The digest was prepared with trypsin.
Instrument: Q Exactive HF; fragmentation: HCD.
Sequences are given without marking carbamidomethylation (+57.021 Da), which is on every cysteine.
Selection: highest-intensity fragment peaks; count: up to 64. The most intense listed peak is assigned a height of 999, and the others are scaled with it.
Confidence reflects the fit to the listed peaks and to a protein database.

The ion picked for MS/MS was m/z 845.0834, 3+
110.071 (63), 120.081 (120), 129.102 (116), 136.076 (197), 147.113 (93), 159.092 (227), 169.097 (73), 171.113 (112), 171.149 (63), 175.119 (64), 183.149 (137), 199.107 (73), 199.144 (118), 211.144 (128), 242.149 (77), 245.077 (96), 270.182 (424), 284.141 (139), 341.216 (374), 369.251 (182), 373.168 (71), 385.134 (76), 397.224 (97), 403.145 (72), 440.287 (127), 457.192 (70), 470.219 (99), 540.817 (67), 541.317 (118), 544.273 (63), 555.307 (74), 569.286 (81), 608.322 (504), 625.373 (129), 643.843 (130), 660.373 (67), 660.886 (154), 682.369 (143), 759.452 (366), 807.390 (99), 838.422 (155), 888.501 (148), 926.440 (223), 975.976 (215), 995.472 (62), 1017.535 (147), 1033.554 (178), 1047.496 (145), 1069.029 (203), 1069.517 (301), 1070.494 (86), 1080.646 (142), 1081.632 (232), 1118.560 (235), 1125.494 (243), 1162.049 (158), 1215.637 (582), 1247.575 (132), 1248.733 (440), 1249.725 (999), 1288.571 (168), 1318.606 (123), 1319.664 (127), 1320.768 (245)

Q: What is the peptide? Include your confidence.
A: LPWWVYSDAEAPTEEPVRPYK
Assignment confidence: secure, 99%

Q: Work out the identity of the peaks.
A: 129.102 -> y1-H2O, 136.076 -> Y immonium, 147.113 -> y1, 159.092 -> W immonium, 183.149 -> a2, 211.144 -> b2, 397.224 -> b3, 403.145 -> int(SDAE), 457.192 -> int(PTEE), 470.219 -> int(PWW), 569.286 -> int(PWWV), 608.322 -> y10 2+, 643.843 -> y11 2+, 682.369 -> b5, 759.452 -> y6, 807.390 -> y20 3+, 888.501 -> y7, 926.440 -> y16 2+, 975.976 -> y17 2+, 1017.535 -> y8, 1047.496 -> b8, 1069.029 -> y18 2+, 1162.049 -> y19 2+, 1215.637 -> y10, 1247.575 -> b10, 1318.606 -> b11